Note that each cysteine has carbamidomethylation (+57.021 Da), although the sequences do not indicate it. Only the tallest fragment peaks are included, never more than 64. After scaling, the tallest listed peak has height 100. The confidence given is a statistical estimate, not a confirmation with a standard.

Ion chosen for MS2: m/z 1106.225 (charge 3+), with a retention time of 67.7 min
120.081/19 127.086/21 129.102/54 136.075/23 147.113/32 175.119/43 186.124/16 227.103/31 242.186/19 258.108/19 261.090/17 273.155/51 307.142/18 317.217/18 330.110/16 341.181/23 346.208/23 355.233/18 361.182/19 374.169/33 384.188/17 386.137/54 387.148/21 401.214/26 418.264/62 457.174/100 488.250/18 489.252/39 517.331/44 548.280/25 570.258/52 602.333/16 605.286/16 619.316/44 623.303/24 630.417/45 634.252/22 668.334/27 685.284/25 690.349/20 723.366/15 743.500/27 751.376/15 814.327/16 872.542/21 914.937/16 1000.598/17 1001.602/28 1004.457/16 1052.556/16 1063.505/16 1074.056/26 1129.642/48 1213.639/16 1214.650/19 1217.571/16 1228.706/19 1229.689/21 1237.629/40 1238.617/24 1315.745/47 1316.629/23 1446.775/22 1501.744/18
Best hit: [Carbamyl]-TKQFAPIHAEAPEFMEMSVEQEILVTGIK (98%)
Elemental formula: C148H234N36O46S2 | Calculated mass: 3315.6519 Da | Share of listed intensity explained: 45% | Bonds covered: 17 of 28 | From protein: ATP synthase F(1) complex subunit beta, mitochondrial (ATP5F1B, P06576) | Position in protein: 160-188 | Protein's organism: Homo sapiens | Neutral mass: 3315.653 Da | Stretches of unproven order: T1-K2, P6-A11, P12-E16, G27-I28
Ion assignments: 418.264 -> y4; 129.102 -> y1-H2O; 273.155 -> b2; 1129.642 -> y10; 1315.745 -> y12; 630.417 -> y6; 619.316 -> b5; 517.331 -> y5; 1237.629 -> b11; 374.169 -> int. PEF; 147.113 -> y1; 743.500 -> y7; 401.214 -> b3; 548.280 -> b4; 1446.775 -> y13; 634.252 -> int. PEFME; 872.542 -> y8; 387.148 -> int. EQE; 120.081 -> imm(F); 242.186 -> y2-H2O; 1228.706 -> y11; 317.217 -> y3; 1000.598 -> y9; 384.188 -> b3-NH3; 723.366 -> b13-H2O^2

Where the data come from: Material from Homo sapiens was analysed. Sample conditions: clinical group: histologically normal; time: fetal; material: testis; extract: basic reversed-phase peptide fractionation; method: basic reversed-phase fractionation, LTQ Orbitrap Elite; fraction: 10. Cleavage enzyme: trypsin. Fragmentation type: HCD.